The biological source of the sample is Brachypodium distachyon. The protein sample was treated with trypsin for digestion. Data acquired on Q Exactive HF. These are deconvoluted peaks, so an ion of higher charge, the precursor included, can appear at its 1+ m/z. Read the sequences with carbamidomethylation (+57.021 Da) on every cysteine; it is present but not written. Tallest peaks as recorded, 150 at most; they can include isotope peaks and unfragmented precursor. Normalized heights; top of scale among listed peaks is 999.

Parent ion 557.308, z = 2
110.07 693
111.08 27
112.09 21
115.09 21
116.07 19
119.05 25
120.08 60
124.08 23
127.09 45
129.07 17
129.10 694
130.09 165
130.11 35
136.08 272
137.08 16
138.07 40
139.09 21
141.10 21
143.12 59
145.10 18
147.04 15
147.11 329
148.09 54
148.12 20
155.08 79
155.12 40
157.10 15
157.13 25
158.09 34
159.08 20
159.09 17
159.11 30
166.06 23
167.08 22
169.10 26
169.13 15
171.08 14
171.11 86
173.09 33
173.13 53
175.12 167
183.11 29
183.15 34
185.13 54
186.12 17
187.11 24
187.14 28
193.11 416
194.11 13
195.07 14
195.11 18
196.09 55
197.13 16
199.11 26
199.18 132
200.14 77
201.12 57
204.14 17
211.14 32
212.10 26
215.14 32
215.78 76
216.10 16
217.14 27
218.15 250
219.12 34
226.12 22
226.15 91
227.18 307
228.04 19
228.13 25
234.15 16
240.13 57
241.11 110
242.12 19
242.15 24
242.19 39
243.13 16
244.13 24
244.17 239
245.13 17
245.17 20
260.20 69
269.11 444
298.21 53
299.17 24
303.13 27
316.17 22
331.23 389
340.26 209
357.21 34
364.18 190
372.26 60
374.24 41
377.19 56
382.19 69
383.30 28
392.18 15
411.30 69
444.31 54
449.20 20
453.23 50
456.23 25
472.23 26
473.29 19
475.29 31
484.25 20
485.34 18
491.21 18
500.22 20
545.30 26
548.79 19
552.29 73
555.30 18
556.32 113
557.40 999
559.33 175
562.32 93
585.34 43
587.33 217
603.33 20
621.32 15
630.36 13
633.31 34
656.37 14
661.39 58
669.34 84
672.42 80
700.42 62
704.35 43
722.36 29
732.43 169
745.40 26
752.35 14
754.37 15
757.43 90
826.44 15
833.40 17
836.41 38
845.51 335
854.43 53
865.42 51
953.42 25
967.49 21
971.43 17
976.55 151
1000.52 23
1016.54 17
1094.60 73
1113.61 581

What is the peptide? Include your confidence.
HMIAVSTNLK
ID confidence: 99%
Also possible: none found

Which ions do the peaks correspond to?
H immonium 110.07, H immonium isotope 111.08, y1-H2O 129.10, y1-NH3 130.09, y1-H2O isotope 130.11, y1 147.11, y1 isotope 148.12, a2 241.11, a2 isotope 242.12, y2-H2O 242.19, y2 260.20, b2 269.11, int STN 303.13, int MIA 316.17, y3-NH3 357.21, b3-H2O 364.18, y3 374.24, b3 382.19, b4 453.23, y4 475.29, y5-NH3 545.30, precursor-NH3(2+) 548.79, b5 552.29, y5 562.32, b6-H2O 621.32, y6 661.39, b7-H2O 722.36, y7 732.43, b8-H2O 836.41, y8 845.51, b8 854.43, y9 976.55, precursor 1113.61

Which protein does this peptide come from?
Glucose-6-phosphate isomerase (LOC100821500, I1HMC6), residues 243 to 252.

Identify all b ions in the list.
b2, b3, b4, b5 and b8.